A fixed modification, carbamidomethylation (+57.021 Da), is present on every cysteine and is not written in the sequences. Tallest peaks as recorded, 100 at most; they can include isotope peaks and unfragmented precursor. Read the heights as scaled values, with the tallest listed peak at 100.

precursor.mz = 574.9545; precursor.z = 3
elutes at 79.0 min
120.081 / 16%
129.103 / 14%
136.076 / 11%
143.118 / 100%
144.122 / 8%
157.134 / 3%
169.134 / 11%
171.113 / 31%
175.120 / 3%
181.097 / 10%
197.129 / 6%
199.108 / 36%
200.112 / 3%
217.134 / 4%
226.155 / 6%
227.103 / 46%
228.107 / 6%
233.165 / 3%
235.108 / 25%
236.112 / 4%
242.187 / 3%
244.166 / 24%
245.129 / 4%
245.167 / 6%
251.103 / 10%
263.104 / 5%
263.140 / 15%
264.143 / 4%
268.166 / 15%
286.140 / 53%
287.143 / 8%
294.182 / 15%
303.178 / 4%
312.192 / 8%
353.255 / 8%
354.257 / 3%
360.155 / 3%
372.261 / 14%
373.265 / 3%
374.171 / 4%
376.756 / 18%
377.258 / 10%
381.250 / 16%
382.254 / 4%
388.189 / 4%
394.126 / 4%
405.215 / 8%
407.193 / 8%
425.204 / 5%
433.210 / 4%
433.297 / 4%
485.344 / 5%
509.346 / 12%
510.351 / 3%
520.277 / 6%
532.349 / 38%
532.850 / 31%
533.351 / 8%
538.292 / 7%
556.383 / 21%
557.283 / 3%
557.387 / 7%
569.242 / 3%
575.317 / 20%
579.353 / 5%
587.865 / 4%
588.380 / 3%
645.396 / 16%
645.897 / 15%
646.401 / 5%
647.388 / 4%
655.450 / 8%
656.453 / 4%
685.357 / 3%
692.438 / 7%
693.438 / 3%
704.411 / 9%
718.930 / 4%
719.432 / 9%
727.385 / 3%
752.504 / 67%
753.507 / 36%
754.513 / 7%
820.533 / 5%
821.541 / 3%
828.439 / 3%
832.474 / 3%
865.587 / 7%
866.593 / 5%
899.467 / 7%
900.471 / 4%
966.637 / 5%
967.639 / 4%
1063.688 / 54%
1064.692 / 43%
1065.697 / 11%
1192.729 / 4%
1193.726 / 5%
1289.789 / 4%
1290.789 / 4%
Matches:
  DYDAVFIATGLHASSR - highly likely
Elemental formula: C76H115N21O25
Monoisotopic mass: 1721.8373 Da
Share of listed intensity explained: 6%
Cleavages seen: 6 of 15
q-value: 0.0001
Peaks accounted for:
175.120	y1
557.283	y5
727.385	y7
828.439	y8
899.467	y9
394.126	b3
245.129	y2-NH3
251.103	a2
120.081	imm. F
136.076	imm. Y
900.471	y9 M+1
Likely also present: GIDFPEPTLPVAIKPK/3 at m/z 574.67, with b2 171.113, y2 244.166, b3 286.140, y3 372.261, b4 433.210, y4 485.344, y5 556.383, y6 655.450, y7 752.504, y8 865.587, y9 966.637, y10 1063.688, y11 1192.729, y12 1289.789

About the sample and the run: The material is from Moorella thermoacetica ATCC 39073. The sample: strain: ATCC 39073. The peptides come from proteins digested with trypsin. Spectra were recorded on Orbitrap Fusion Lumos using HCD fragmentation.